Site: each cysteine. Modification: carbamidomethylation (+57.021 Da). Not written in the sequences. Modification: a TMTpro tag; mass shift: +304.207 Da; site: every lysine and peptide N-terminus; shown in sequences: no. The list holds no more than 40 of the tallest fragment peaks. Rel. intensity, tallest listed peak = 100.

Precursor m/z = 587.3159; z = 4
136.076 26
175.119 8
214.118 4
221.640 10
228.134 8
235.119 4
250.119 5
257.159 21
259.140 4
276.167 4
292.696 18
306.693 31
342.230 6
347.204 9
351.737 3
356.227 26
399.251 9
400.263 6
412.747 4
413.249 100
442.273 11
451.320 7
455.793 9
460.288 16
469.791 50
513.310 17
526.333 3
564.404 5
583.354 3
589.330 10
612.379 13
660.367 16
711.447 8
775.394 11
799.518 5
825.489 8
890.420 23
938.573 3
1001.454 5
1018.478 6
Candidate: HAVVNLINYQDDAELATR - 99%
PTMs: only the fixed ones | Monoisotopic mass: 2345.2300 Da | Share of listed intensity explained: 85% | Bond coverage: 17 of 17 | Source protein: Catenin beta-1 (CTNNB1, P35222) | Observed mass: 2345.234 Da
Labelled peaks: y1+ = 175.119; y2+ = 276.167; y3+ = 347.204; y4+ = 460.288; y5+ = 589.330; y6+ = 660.367; y7+ = 775.394; y8+ = 890.420; y9+ = 1018.478; b1+ = 442.273; b1++ = 221.640; b2+ = 513.310; b2++ = 257.159; b3+ = 612.379; b3++ = 306.693; b4+ = 711.447; b4++ = 356.227; b5+ = 825.489; b5++ = 413.249; b6+ = 938.573; b6++ = 469.791; b7++ = 526.333; b8++ = 583.354; y2-NH3+ = 259.140; y9-NH3+ = 1001.454; int VN = 214.118; int NL = 228.134; immonium Y = 136.076

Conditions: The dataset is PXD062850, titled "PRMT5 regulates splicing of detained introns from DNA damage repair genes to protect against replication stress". Sample source (organism): Homo sapiens. Proteins were cut into peptides with trypsin. Instrument: Orbitrap Eclipse; fragmentation: HCD.